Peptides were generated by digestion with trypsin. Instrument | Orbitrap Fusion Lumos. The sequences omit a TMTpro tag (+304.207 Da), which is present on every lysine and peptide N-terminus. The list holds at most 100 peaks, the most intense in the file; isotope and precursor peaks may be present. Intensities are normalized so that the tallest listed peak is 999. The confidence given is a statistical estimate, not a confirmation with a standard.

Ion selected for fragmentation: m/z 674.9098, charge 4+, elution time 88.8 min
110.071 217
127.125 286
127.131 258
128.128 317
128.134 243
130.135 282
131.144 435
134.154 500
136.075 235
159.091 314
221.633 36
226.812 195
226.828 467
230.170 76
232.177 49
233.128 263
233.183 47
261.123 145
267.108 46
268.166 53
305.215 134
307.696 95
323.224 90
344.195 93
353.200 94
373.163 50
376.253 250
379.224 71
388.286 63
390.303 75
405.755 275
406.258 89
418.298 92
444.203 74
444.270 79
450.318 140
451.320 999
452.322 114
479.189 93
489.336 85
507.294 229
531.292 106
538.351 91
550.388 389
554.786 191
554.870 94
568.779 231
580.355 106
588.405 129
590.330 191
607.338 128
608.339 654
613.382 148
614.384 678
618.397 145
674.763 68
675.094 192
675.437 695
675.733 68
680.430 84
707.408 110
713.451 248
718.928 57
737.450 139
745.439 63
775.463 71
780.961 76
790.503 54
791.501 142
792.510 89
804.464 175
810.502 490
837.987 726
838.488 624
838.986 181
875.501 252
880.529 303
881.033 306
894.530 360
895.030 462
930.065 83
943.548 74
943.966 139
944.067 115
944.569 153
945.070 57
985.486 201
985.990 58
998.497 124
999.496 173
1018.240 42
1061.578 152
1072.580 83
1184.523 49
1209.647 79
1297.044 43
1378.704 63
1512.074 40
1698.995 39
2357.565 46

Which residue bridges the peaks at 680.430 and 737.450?
The gap comes to 57.020. The residue that fits is glycine (G), residue mass 57.021.

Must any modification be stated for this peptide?
Nope.

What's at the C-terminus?
K, lysine.

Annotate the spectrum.
m/z 127.125: reporter ion
m/z 127.131: reporter ion
m/z 128.128: reporter ion
m/z 128.134: reporter ion
m/z 130.135: reporter ion
m/z 131.144: reporter ion
m/z 134.154: reporter ion
m/z 136.075: immonium Y
m/z 305.215: cleaved tag
m/z 405.755: y_4 2+
m/z 406.258: y_4 2+ 13C
m/z 451.320: y_1
m/z 452.322: y_1 13C
m/z 550.388: y_2
m/z 680.430: b_3
m/z 713.451: y_3
m/z 737.450: b_4
m/z 780.961: b_11 2+
m/z 810.502: y_4
m/z 837.987: b_12 2+
m/z 838.488: b_12 2+ 13C
m/z 838.986: b_12 2+ 13C2
m/z 894.530: b_13 2+
m/z 895.030: b_13 2+ 13C
m/z 944.067: b_14 2+
m/z 944.569: b_14 2+ 13C
m/z 945.070: b_14 2+ 13C2

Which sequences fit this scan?
YVLGMQVVRPLNLVPYVK [very strong]
Apparently also in the isolation window: AMTPVAWWMLHEETVYK/4 at m/z 675.86, with b_2 507.294, b_3 608.339, y_2 614.384, b_5 804.464, b_6 875.501, b_7 1061.578, y_6 1072.580, y_7 1209.647, b_9 1378.704